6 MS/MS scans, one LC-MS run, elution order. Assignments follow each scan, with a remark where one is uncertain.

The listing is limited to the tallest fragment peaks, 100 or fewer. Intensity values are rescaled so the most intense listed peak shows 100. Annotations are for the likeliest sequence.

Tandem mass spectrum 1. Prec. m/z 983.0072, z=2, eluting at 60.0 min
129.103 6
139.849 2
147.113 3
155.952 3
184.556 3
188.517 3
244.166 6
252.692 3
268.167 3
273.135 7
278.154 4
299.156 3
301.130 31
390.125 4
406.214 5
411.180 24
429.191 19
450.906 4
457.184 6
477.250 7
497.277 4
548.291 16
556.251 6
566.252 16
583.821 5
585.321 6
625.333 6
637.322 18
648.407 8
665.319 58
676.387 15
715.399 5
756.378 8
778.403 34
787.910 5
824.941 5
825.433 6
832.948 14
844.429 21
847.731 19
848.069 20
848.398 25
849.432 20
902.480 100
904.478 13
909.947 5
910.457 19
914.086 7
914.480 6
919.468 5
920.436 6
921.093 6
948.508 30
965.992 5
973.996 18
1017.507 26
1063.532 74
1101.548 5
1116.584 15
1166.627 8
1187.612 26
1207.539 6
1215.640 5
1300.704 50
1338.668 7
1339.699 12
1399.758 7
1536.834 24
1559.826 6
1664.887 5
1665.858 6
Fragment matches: 147.113 [y(1)]; 278.154 [y(2)]; 406.214 [y(3)]; 477.250 [y(4)]; 548.291 [y(5)]; 676.387 [y(6)]; 902.480 [y(8)]; 1017.507 [y(9)]; 1116.584 [y(10)]; 1187.612 [y(11)]; 1300.704 [y(12)]; 1399.758 [y(13)]; 1536.834 [y(14)]; 1664.887 [y(15)]; 832.948 [y(15)^2]; 914.480 [y(16)^2]; 301.130 [b(2)]; 429.191 [b(3)]; 566.252 [b(4)]; 665.319 [b(5)]; 778.403 [b(6)]; 849.432 [b(7)]; 948.508 [b(8)]; 1063.532 [b(9)]; 1559.826 [b(14)]; 844.429 [b(15)^2]; 909.947 [b(16)^2]; 129.103 [y(1)-18]; 411.180 [b(3)-18]; 273.135 [a(2)]; 637.322 [a(5)]; 973.996 [p-18^2]; 497.277 [PEKAA internal]; 625.333 [PEKAAQ internal]
Top hit: HYQHVLAVDPEKAAQMK
Confidence in the match: high, 99%
Calculated monoisotopic mass: 1963.9938 Da; Residues whose order the peaks leave open: P10-E11

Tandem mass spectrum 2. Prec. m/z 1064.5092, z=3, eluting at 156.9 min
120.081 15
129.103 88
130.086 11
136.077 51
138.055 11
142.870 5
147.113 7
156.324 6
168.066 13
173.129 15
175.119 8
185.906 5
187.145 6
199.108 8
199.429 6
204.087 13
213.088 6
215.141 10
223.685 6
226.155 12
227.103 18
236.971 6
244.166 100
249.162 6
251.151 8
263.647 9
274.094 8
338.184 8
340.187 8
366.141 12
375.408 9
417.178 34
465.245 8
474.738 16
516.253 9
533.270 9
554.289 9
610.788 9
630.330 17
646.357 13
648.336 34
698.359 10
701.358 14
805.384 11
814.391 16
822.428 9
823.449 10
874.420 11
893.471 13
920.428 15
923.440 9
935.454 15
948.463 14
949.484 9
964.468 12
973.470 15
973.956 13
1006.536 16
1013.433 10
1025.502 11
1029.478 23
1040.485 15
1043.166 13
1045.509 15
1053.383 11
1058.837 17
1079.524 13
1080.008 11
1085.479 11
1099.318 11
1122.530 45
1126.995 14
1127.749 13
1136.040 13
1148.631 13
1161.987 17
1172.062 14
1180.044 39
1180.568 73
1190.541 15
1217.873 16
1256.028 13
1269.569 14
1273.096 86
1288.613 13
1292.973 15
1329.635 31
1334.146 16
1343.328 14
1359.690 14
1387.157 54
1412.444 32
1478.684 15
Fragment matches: 175.119 [y(1)]; 1029.478 [y(18)^2]; 1122.530 [y(20)^2]; 1180.044 [y(21)^2]; 1273.096 [y(22)^2]; 1329.635 [y(23)^2]; 1387.157 [y(24)^2]; 215.141 [b(2)]; 948.463 [b(8)]; 920.428 [y(16)-18^2]; 516.253 [b(5)-18]; 187.145 [a(2)]; 244.166 [a(3)]; 1058.837 [p-17^3]; 120.081 [immonium F]
Top hit: LTGFN[+0.9840]IWDSVLSNEEIRETGGAESC[+57.0215]HIR
Confidence in the match: medium, 70%
Other candidates: LTGFNIWDSVLSNEEIRETGGAESC[+57.0215]HIR as its M+1 isotope [very low, 15%]

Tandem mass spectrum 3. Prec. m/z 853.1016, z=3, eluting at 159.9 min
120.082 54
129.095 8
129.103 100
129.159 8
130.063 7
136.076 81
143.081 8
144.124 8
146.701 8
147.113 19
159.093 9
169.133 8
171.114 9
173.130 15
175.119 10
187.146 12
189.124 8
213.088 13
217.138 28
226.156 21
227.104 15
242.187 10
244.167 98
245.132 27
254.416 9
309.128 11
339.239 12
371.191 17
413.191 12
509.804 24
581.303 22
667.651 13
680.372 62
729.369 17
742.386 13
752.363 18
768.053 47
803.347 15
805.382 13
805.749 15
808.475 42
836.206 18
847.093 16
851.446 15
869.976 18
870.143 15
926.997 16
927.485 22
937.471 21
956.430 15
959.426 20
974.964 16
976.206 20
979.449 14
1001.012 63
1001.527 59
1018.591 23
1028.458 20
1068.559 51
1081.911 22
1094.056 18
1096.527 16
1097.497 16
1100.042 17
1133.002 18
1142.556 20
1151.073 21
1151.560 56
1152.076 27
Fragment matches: 175.119 [y(1)]; 581.303 [y(5)]; 680.372 [y(6)]; 808.475 [y(7)]; 1018.591 [y(9)]; 509.804 [y(9)^2]; 869.976 [y(16)^2]; 927.485 [y(17)^2]; 1001.012 [y(18)^2]; 1094.056 [y(19)^2]; 1151.560 [y(20)^2]; 143.081 [b(2)]; 371.191 [b(4)]; 1142.556 [y(20)-18^2]; 847.093 [p-18^3]; 339.239 [PIK internal]; 120.082 [immonium F]; 159.093 [immonium W]
Top hit: AAIDWFDGKEFSGN[+0.9840]PIKVSFATR
Confidence in the match: high, 98%
Calculated monoisotopic mass: 2556.2649 Da; Residues whose order the peaks leave open: G8-N14, P15-I16, S19-T22

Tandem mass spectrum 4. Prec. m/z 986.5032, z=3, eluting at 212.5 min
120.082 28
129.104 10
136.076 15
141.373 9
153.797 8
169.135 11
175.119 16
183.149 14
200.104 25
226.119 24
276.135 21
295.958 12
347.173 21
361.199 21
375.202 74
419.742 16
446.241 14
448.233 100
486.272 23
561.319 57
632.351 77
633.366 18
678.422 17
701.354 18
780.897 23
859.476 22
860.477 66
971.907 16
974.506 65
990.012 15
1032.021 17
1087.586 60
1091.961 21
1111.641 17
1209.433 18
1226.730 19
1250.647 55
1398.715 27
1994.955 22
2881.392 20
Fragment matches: 175.119 [y(1)]; 361.199 [y(2)]; 448.233 [y(3)]; 561.319 [y(4)]; 632.351 [y(5)]; 859.476 [y(7)]; 974.506 [y(8)]; 1087.586 [y(9)]; 1250.647 [y(10)]; 276.135 [b(2)]; 375.202 [b(3)]; 860.477 [b(7)]; 226.119 [PQ internal]; 486.272 [PQFI internal]; 120.082 [immonium F]; 136.076 [immonium Y]
Top hit: QFVPQFISQLQN[+0.9840]EFYLDQVALSWR
Confidence in the match: very low, 30%
Other candidates: QFVPQFISQLQ[+0.9840]NEFYLDQVALSWR [very low, 30%]; QFVPQFISQ[+0.9840]LQNEFYLDQVALSWR [very low, 25%]; QFVPQ[+0.9840]FISQLQNEFYLDQVALSWR [very low, 10%]
The site of the modification is ambiguous.

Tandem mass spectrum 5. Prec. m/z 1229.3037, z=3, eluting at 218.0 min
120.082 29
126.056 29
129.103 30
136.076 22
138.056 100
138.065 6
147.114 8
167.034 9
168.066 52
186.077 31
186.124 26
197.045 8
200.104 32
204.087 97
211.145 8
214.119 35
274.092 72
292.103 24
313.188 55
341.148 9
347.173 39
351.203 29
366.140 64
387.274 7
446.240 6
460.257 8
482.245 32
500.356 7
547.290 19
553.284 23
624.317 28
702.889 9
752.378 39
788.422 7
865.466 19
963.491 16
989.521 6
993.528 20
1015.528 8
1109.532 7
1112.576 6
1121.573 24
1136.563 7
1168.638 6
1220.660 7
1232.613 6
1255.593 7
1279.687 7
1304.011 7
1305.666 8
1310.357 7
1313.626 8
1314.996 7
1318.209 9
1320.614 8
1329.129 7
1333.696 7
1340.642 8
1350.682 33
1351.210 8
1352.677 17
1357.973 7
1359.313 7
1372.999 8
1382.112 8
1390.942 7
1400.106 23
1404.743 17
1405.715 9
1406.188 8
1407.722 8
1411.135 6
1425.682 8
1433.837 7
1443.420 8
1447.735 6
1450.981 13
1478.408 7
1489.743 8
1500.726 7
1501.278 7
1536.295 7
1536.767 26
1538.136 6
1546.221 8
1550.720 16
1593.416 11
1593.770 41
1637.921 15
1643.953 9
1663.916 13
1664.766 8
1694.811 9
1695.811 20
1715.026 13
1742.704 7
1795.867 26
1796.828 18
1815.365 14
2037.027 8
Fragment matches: 147.114 [y(1)]; 351.203 [y(3)]; 482.245 [y(4)]; 553.284 [y(5)]; 624.317 [y(6)]; 752.378 [y(7)]; 865.466 [y(8)]; 993.528 [y(9)]; 1350.682 [y(12)]; 1536.767 [y(14)]; 1593.770 [y(15)]; 1694.811 [y(16)]; 1795.867 [y(17)]; 2037.027 [y(19)]; 214.119 [b(2)]; 313.188 [b(3)]; 460.257 [b(4)]; 547.290 [b(5)]; 963.491 [b(9)]; 1121.573 [b(11)]; 1333.696 [b(13)]; 1404.743 [b(14)]; 129.103 [y(1)-18]; 1232.613 [y(11)-17]; 1352.677 [y(26)-18^2]; 186.124 [a(2)]; 120.082 [immonium F]; 136.076 [immonium Y]; 1695.811 [y(16) iso1]
Top hit: NVVFSPYGVASVLAMLQLTTGGETQQQIQAAMGFK as its M+1 isotope
Confidence in the match: fairly high, 90%
Calculated monoisotopic mass: 3683.8691 Da; Residues whose order the peaks leave open: N1-V2, P6-V9, A10-S11, V12-L13, M15-L16, Q17-L18, G22-E23, T24-Q26, G33-F34

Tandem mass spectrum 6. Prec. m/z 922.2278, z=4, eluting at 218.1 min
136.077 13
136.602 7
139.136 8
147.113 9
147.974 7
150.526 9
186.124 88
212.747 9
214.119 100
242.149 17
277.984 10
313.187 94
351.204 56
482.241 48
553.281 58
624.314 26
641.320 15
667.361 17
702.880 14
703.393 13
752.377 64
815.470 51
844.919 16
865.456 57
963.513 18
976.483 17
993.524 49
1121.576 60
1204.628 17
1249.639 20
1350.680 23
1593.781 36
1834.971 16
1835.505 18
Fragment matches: 147.113 [y(1)]; 351.204 [y(3)]; 482.241 [y(4)]; 553.281 [y(5)]; 624.314 [y(6)]; 752.377 [y(7)]; 865.456 [y(8)]; 993.524 [y(9)]; 1249.639 [y(11)]; 1350.680 [y(12)]; 1593.781 [y(15)]; 214.119 [b(2)]; 313.187 [b(3)]; 963.513 [b(9)]; 1121.576 [b(11)]; 976.483 [y(9)-17]; 186.124 [a(2)]; 242.149 [LQ internal]; 136.077 [immonium Y]
Top hit: NVVFSPYGVASVLAMLQLTTGGETQQQIQAAMGFK as its M+1 isotope
Confidence in the match: fairly high, 90%
Calculated monoisotopic mass: 3683.8691 Da; Residues whose order the peaks leave open: N1-V2, F4-V9, A10-S11, V12-T20, G21-E23, G33-F34

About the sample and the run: Sample origin: Homo sapiens. The study compares the secreted proteins (secretome) of parental MDA-MB-231 breast cancer cells and a bone-tropic subclone (1833). Both were grown under normoxia or hypoxia for 24 h. Conditioned media were analysed by label-free proteomics (two repeats) and by SILAC with standard and reverse labelling (two repeats). Recorded for this sample: strain: MDA-MB-231 bone tropic 1833 subclone; material: conditioned medium (secretome); treatment: normoxia (21% oxygen); time: 24 h; medium: serum-free DMEM; method: label-free. Cleavage enzyme: trypsin. Fragmentation | HCD.